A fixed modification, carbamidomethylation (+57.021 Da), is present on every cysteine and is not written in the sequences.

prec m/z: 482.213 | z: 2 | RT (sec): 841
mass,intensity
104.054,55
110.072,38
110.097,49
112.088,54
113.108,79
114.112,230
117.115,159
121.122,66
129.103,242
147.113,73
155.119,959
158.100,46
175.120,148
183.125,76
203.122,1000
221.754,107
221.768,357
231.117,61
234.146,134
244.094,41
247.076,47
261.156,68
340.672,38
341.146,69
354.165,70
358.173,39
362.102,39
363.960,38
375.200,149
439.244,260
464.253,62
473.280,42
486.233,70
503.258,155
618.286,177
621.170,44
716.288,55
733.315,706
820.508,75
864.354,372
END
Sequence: VMDDQNNK
Match confidence: 0.99
Also possible: n/a
Elemental formula: C37H62N12O16S
Calculated mass: 962.4127 Da
Intensity explained: 51%
From protein: Myosin-11 (MYH11, P35749)
Residues: 989-996
Organism: Homo sapiens
Precursor neutral mass: 962.411 Da
Residues whose order the peaks leave open: none
Identified fragments: 147.113 -> y1 +K, 261.156 -> y2 +N, 375.200 -> y3 +N, 503.258 -> y4 +Q, 618.286 -> y5 +D, 733.315 -> y6 +D, 864.354 -> y7 +M, 231.117 -> b2 +VM, 129.103 -> y1-H2O, 358.173 -> y3-NH3, 486.233 -> y4-NH3, 716.288 -> y6-NH3, 203.122 -> a2, 244.094 -> internal-DQ, 247.076 -> internal-MD, 362.102 -> internal-MDD, 104.054 -> Imm-M

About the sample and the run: Derived from Homo sapiens. Recorded for this sample: material: kidney tissue; method: LC-MS/MS, Q Exactive HF. Acquired with HCD fragmentation.